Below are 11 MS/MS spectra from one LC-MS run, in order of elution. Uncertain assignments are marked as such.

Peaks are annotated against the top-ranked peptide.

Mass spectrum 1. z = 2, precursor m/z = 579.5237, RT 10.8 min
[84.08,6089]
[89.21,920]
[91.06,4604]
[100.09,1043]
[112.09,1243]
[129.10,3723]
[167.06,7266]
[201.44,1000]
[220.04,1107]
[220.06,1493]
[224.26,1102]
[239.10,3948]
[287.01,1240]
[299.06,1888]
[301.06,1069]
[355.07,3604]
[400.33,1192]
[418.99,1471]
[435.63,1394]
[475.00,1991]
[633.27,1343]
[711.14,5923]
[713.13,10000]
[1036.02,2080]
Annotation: no ion series assigned
Matches: unassigned

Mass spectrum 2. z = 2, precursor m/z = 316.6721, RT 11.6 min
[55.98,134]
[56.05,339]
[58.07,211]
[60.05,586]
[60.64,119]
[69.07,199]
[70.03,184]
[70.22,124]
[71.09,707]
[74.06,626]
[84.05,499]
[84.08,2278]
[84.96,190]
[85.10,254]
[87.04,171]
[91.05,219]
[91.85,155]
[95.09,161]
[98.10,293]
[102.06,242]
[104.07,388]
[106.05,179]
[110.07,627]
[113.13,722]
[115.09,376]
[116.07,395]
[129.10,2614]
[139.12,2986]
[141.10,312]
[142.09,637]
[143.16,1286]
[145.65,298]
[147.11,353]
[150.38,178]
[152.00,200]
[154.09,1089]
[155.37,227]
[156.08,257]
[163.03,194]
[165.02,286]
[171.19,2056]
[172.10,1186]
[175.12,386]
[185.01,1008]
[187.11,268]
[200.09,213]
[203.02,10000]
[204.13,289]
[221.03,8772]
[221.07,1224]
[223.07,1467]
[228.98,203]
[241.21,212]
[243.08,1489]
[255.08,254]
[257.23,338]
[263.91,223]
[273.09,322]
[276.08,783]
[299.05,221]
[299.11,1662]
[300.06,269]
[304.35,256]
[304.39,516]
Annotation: no ion series assigned
Matches: no peptide assigned

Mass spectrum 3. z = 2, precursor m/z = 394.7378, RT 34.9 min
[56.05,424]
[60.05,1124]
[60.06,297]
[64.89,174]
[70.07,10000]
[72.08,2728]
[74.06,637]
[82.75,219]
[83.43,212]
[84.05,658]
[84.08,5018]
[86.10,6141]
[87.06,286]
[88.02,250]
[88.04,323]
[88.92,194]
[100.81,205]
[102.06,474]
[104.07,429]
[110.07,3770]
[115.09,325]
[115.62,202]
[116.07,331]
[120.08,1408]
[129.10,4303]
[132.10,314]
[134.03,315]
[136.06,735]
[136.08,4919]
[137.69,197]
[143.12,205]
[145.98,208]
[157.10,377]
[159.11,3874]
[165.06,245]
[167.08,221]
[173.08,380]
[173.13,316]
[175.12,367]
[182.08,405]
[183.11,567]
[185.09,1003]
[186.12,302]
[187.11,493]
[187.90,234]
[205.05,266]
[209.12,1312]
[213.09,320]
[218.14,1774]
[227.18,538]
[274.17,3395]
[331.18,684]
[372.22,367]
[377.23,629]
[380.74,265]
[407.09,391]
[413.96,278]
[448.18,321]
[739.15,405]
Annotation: no ion series assigned
Matches: unassigned

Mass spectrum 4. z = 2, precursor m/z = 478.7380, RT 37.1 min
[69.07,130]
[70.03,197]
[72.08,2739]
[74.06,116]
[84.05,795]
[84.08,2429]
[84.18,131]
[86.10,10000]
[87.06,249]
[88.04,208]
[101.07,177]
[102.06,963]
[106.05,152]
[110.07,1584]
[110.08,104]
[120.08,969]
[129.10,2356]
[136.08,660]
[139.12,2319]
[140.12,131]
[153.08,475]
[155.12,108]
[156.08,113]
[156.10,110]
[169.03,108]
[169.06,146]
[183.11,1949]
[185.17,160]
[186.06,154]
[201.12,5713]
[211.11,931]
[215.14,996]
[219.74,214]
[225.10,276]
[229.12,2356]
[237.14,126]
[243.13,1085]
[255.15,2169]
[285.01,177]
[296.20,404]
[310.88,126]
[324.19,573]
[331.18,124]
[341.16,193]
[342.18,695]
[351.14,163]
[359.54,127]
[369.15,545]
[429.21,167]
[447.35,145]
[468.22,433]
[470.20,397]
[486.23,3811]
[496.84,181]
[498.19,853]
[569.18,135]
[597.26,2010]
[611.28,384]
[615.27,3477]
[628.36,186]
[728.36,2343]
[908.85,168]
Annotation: immonium L/I 86.10, a2 201.12, y5 486.23, y6 615.27, immonium V 72.08, b2 229.12, y7 728.36, y6-H2O 597.26, internal IE 243.13, internal IE-CO 215.14, a1 102.06, b2-H2O 211.11, immonium E-H2O 84.05, b3-H2O 324.19, immonium N 87.06, immonium Q 101.07, y4 429.21
Matches:
1. EVIEGPQNA (prob. 85%)
PTMs: none | Calculated mass: 955.4611 Da | Explained intensity: 62% | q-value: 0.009

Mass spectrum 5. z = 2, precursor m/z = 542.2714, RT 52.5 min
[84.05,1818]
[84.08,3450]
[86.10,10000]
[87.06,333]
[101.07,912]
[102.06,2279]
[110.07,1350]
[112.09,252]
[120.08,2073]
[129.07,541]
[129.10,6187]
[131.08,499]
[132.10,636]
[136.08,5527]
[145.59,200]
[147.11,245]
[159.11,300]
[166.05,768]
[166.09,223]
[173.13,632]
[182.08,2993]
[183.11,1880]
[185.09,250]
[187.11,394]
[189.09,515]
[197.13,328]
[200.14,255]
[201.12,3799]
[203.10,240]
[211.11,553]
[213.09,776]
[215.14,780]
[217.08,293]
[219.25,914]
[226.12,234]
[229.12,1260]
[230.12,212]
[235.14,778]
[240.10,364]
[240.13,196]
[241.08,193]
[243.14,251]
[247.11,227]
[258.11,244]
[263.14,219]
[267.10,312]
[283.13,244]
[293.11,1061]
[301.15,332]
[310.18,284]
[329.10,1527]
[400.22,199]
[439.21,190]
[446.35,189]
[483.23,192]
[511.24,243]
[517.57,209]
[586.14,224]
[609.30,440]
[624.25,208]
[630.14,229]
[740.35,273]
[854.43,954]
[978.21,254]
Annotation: no ion series assigned
Matches: no confident match

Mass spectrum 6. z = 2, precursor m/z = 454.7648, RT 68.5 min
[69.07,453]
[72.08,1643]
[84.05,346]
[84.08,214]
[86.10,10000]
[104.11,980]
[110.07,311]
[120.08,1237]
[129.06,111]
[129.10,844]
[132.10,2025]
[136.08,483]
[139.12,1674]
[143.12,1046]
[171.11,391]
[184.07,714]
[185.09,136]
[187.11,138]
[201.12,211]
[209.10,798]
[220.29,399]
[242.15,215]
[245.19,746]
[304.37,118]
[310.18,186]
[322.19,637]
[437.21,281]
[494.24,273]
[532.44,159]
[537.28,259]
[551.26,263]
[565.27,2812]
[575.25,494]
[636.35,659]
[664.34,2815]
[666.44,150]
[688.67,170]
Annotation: immonium L/I 86.10, b7 664.34, b6 565.27, y1 132.10, immonium V 72.08, internal AV-CO 143.12, b2 209.10, y2 245.19, a7 636.35, b3 322.19, internal AV 171.11, immonium H 110.07, b4 437.21, b5 494.24, a6 537.28
Matches:
1. AHIDGAVII (prob. 98%)
PTMs: none | Calculated mass: 907.5127 Da | Explained intensity: 72% | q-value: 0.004

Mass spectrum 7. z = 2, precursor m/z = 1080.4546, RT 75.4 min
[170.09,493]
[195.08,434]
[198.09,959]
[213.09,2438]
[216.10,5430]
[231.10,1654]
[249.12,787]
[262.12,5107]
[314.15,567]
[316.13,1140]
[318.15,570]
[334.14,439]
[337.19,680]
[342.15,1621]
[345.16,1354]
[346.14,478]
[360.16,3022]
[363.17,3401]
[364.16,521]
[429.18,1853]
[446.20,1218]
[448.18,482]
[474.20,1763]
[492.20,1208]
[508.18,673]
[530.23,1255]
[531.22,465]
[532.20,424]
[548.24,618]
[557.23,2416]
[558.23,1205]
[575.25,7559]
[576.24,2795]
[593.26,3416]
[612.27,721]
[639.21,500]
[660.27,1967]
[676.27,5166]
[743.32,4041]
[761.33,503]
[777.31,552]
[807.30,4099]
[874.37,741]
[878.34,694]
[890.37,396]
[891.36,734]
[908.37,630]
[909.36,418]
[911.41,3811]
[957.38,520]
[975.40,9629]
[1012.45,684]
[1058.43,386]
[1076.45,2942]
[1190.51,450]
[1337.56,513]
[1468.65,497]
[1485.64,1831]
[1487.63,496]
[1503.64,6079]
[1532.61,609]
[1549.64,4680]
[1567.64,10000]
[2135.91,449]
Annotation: no ion series assigned
Matches: no reliable match

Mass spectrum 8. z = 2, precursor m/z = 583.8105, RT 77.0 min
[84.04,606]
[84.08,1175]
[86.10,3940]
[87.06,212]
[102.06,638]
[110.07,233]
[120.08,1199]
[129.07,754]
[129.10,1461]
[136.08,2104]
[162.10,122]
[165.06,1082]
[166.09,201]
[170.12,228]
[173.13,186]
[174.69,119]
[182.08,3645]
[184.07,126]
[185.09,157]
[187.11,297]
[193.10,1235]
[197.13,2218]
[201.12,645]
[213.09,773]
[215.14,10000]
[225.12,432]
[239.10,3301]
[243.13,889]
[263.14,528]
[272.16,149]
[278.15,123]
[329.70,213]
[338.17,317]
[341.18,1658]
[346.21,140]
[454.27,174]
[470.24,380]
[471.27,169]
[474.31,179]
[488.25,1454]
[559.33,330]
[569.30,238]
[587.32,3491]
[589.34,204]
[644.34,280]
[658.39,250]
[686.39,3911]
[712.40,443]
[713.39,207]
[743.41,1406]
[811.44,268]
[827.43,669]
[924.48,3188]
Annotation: a2 215.14, immonium L/I 86.10, internal PDKFVV 686.39, y1 182.08, internal PDKFV 587.32, y2 239.10, y8 924.48, immonium Y 136.08, internal PDK 341.18, internal PDKF 488.25, immonium F 120.08, immonium K-NH3 84.08, b2 243.13, internal PD 213.09, y7 827.43, a1 102.06, immonium E-H2O 84.04, y6 712.40, b2-H2O 225.12, y3 338.17, b7-H2O 811.44, internal KFVV 474.31, internal PD-CO 185.09, internal FVV 346.21
Matches:
1. EIPDKFVVGY (prob. 95%)
PTMs: none | Calculated mass: 1165.6019 Da | Explained intensity: 76% | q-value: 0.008

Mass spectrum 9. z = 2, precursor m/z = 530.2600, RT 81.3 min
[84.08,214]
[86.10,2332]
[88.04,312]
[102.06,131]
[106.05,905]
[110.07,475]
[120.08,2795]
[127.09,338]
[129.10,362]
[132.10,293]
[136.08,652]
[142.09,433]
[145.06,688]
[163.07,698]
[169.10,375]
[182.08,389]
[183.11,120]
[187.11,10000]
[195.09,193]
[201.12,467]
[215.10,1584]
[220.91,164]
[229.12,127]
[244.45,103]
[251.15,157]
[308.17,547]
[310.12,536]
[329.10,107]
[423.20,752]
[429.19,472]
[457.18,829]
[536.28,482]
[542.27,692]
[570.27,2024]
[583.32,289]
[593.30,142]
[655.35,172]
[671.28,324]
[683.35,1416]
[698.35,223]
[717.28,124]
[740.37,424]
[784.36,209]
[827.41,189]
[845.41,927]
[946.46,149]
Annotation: a2 187.11, immonium F 120.08, immonium L/I 86.10, b2 215.10, y8 845.41, y1 106.05, internal FDGH 457.18, internal DGHL 423.20, y2 163.07, y2-H2O 145.06, internal GHL 308.17, internal DGH 310.12, immonium H 110.07, b6 671.28, a1 88.04, y6 583.32, y7 698.35, b7 784.36, internal GH 195.09, y8-H2O 827.41, internal HL 251.15
Matches:
1. DVFDGHLLGS (prob. 98%)
PTMs: none | Calculated mass: 1058.5033 Da | Explained intensity: 71% | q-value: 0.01

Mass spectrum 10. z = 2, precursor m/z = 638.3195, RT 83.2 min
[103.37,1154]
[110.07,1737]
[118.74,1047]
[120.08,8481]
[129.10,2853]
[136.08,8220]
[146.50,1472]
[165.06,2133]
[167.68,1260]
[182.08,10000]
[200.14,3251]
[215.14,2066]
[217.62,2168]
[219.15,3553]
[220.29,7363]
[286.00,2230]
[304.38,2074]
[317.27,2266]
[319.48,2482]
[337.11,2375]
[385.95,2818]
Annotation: no ion series assigned
Matches: unidentified

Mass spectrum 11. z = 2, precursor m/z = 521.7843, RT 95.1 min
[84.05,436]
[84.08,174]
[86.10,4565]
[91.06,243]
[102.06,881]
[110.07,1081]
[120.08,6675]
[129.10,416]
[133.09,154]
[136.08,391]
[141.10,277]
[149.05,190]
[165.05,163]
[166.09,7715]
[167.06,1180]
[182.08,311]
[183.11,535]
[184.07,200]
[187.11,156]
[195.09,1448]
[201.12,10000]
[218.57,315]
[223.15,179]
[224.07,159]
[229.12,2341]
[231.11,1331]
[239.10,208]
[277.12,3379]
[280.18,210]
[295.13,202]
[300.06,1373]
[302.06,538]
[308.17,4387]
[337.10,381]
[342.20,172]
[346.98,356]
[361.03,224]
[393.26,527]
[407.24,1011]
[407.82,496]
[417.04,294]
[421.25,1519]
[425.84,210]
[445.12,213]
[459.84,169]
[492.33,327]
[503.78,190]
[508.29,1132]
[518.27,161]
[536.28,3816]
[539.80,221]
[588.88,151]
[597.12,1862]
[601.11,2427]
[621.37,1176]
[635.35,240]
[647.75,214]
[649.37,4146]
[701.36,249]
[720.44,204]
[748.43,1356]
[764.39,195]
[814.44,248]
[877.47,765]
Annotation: a2 201.12, y1 166.09, immonium F 120.08, immonium L/I 86.10, internal IGH 308.17, b6 649.37, b5 536.28, y2-H2O 277.12, b2 229.12, internal LIGH 421.25, internal GH 195.09, b7 748.43, a6 621.37, a5 508.29, immonium H 110.07, internal GHIV 407.24, immonium E 102.06, b8 877.47, immonium E-H2O 84.05, y6 701.36, y7 814.44, a7 720.44, y2 295.13, b3 342.20, b5-H2O 518.27
Matches:
1. DLIGHIVEF (prob. 90%)
PTMs: none | Calculated mass: 1041.5495 Da | Explained intensity: 77% | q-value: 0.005

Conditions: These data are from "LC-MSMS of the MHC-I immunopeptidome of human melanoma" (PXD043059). Organism: Homo sapiens. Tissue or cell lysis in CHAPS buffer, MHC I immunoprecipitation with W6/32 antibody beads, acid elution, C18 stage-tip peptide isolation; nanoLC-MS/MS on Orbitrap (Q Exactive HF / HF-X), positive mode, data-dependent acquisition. Sample conditions: extract: MHC class I immunoprecipitated peptides. The experiment did not involve protease digestion of the sample.